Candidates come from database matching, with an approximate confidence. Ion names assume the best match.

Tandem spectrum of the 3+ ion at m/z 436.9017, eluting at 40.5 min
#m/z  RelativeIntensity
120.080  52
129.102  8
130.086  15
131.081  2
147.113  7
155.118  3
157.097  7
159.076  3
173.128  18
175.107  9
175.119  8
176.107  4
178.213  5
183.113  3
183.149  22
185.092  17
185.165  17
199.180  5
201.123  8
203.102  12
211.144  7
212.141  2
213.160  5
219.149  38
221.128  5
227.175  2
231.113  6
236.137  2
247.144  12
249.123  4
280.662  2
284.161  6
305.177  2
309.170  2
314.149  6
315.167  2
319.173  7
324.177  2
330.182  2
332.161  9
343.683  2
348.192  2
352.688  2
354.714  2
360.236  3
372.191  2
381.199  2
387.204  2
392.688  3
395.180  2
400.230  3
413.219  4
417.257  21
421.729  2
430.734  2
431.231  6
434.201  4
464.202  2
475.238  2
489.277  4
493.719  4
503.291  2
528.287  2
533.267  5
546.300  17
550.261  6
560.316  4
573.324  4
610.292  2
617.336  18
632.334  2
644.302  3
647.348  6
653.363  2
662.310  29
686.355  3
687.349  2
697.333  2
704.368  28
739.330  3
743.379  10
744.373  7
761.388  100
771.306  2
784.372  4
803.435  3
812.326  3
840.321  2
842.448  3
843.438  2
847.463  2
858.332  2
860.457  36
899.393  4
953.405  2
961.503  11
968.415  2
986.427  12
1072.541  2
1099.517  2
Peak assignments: {"immonium F": 120.080, "internal VG-CO": 129.102, "internal SA-CO": 131.081, "internal VG": 157.097, "internal SA": 159.076, "internal TV-CO": 173.128, "internal TT-CO": 175.107, "y1": 175.119, "internal TV-H2O": 183.113, "internal TT-H2O": 185.092, "internal TV": 201.123, "internal TT": 203.102, "a2": 219.149, "internal FT-CO": 221.128, "internal FT-H2O": 231.113, "b2": 247.144, "internal FT": 249.123, "y4 2+": 309.170, "internal VGSA": 315.167, "b3-H2O": 330.182, "y5-H2O 2+": 343.683, "b3": 348.192, "y5 2+": 352.688, "y6-H2O 2+": 372.191, "y6 2+": 381.199, "y2-NH3": 400.230, "y2": 417.257, "y7-H2O 2+": 421.729, "y7 2+": 430.734, "y3-H2O": 528.287, "y3": 546.300, "y4": 617.336, "y5-H2O": 686.355, "y5": 704.368, "y6-H2O": 743.379, "y6": 761.388, "y7-H2O": 842.448, "y7-NH3": 843.438, "y7": 860.457, "y8": 961.503}
Shortlist: {"VFTTVGSAEK[GG]R": 0.99}
Modified residues: a diglycine remnant of ubiquitin on K10
Theoretical neutral mass: 1307.6834 Da
Precursor mass error: -0.1 ppm
Share of listed intensity explained: 63%
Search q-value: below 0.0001
Protein match: Fatty acid synthase (FASN, P49327)
Residues: 1695-1705
Neutral mass: 1307.683 Da
Order taken from the database: V1-F2
Looks chimeric with: LVEVDSGR (2+, m/z 437.73): b2 213.160, y3 319.173, y4 434.201, y5 533.267, y6 662.310

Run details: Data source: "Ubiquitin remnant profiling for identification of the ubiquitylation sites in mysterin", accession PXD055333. The biological material was derived from Homo sapiens. Sample details: strain: HEK293T; material: cells; genotype: mysterin RING finger and ATPase mutant (H4014N/K2426A/K2775A) overexpression; extract: K-ε-GG ubiquitin remnant peptide enrichment. Proteins were cut into peptides with trypsin. The peptide ions were fragmented by HCD; the mass spectrometer was Orbitrap Fusion Lumos.